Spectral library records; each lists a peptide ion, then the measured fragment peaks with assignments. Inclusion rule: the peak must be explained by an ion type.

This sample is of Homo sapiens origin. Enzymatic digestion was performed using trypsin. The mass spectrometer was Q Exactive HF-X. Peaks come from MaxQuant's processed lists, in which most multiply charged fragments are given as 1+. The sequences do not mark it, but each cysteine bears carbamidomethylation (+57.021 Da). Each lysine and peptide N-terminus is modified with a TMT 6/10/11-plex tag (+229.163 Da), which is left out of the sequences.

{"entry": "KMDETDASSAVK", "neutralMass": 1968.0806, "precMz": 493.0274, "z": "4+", "x": [102.055,230.171,376.277,417.253,475.345,625.330,668.845,962.540,1045.581,1063.586,1178.617,1318.672,1405.704], "intensity": [3.4,56.5,61.2,21.5,30.4,14.6,4.3,19.8,7.6,9.7,100.0,10.4,10.3], "assignment": ["Imm-E","intact tag","y1","b3++","y2","b7++","b8++","b4","b5-H2O","b5","b6","b8-H2O","b9-H2O"]}
Probability: 99%